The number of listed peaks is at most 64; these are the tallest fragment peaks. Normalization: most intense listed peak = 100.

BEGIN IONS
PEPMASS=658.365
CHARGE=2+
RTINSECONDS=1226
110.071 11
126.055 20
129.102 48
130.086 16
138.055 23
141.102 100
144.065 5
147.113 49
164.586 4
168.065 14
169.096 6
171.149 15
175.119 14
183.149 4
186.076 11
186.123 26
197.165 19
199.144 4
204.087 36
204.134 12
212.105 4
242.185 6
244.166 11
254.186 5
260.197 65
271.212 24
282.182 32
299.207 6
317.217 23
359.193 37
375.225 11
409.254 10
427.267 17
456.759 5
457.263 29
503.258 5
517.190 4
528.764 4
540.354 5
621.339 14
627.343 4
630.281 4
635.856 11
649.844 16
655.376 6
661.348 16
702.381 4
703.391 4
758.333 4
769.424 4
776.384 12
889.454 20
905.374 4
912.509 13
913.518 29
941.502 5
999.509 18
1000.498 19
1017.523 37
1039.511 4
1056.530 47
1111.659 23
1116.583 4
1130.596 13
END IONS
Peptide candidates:
1) [+57.0215]-KIQIDNTADIK - medium, 75%
2) K[+57.0215]IQIDNTADIK - very low, 15%
The fragments leave the site open.
Taxon: Psylliodes chrysocephalus
Fragment annotation, assuming the first: 129.102 (y1-18); 130.086 (y1-17); 147.113 (y1); 186.123 (b1); 242.185 (y2-18); 260.197 (y2); 271.212 (a2); 282.182 (b2-17); 299.207 (b2); 375.225 (y3); 409.254 (b3-18); 427.267 (b3); 528.764 (b9^2); 540.354 (b4); 649.844 (precursor-17^2); 655.376 (b5); 661.348 (y6); 769.424 (b6); 776.384 (y7); 889.454 (y8); 941.502 (b8); 999.509 (y9-18); 1000.498 (y9-17); 1017.523 (y9); 1039.511 (b9-17); 1056.530 (b9); 1130.596 (y10)

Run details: Organism of origin: Psylliodes chrysocephalus. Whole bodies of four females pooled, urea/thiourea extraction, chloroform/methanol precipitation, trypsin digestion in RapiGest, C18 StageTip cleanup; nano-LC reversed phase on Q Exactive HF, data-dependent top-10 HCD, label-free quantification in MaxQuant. Recorded for this sample: material: whole body, adult females (pool of 4). Digested with trypsin. For these spectra the fragmentation method was HCD.